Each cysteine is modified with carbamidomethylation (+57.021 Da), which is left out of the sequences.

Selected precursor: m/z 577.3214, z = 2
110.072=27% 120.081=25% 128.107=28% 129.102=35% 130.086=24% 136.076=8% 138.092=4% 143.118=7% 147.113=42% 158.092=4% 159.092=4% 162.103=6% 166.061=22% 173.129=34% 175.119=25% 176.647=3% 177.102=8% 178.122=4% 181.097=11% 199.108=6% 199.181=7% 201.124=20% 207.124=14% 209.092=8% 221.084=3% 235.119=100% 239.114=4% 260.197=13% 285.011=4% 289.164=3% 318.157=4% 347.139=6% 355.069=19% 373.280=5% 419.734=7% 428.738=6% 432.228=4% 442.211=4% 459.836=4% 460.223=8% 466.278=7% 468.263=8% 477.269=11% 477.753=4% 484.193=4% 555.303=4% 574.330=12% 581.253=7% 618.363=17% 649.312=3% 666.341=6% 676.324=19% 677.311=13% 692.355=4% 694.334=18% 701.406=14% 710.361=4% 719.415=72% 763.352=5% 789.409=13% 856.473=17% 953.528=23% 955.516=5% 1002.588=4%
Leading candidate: VTPHTMNLLK, 0.99
PTMs: none
Mass error: -3.7 ppm
Backbone bonds with an ion: 7 of 9
Protein: Glutamine--tRNA ligase (QARS1, P47897)
Location: 245-254
Taxon: Homo sapiens
Neutral mass: 1152.628 Da
What each peak is: 110.072 (imm(H)), 129.102 (y1-H2O), 130.086 (y1-NH3), 147.113 (y1), 173.129 (a2), 181.097 (internal TP-H2O), 199.108 (internal TP), 201.124 (b2), 207.124 (internal PH-CO), 235.119 (internal PH), 239.114 (internal HT), 260.197 (y2), 347.139 (internal TMN), 373.280 (y3), 419.734 (y7-H2O++), 428.738 (y7++), 460.223 (internal TMNL), 468.263 (y8-H2O++), 477.269 (y8++), 581.253 (internal PHTMN), 618.363 (y5), 649.312 (b6-H2O), 694.334 (internal PHTMNL), 701.406 (y6-H2O), 719.415 (y6), 763.352 (b7-H2O), 856.473 (y7), 953.528 (y8)

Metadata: The sample comes from Homo sapiens. Dissociation method: HCD.